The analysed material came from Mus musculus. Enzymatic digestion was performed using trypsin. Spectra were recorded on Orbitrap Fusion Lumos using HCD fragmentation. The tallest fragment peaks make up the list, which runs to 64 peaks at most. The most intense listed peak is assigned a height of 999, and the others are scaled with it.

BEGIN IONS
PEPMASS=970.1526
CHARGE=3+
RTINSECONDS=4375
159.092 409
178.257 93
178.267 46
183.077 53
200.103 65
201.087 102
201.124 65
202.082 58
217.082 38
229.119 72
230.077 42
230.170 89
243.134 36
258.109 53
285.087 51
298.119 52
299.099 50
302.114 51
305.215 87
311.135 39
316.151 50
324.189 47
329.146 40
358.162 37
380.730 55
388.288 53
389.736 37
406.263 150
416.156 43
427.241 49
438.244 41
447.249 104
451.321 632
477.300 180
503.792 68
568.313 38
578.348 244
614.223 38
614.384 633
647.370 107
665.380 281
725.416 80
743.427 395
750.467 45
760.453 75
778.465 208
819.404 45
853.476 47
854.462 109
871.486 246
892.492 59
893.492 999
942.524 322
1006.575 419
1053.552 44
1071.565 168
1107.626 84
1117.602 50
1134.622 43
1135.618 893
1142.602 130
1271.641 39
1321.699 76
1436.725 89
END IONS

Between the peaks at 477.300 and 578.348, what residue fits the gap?
Observed difference: 101.048. Matching residue: threonine (T). Residue mass: 101.048.

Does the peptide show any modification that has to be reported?
Yes. The peptide carries the following: a TMTpro tag on the N-terminus and a TMTpro tag on K20.

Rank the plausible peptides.
1. [TMTpro]-TATSLDLEWDNSEAEAQEYK[TMTpro]: 99%

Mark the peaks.
ion	m/z
y1	451.321
y2	614.384
y3	743.427
y4	871.486
y5	942.524
y6	1071.565
y7	1142.602
y8	1271.641
b1	406.263
b2	477.300
b3	578.348
b4	665.380
b5	778.465
b6	893.492
b7	1006.575
b8	1135.618
b9	1321.699
b10	1436.725
y3-H2O	725.416
y4-H2O	853.476
y4-NH3	854.462
y4-H2O++	427.241
y6-H2O	1053.552
b4-H2O	647.370
b5-H2O	760.453
b8-H2O	1117.602
a5	750.467
a8	1107.626
int. EA-H2O	183.077
int. AQ	200.103
int. EA	201.087
int. SL	201.124
int. NS	202.082
int. SE	217.082
int. LD	229.119
int. DN	230.077
int. LE	243.134
int. QE	258.109
int. WD	302.114
int. EAQ-H2O	311.135
int. SLD	316.151
int. EAQ	329.146
int. DLE	358.162
int. WDN	416.156
Imm-W	159.092
intact tag	305.215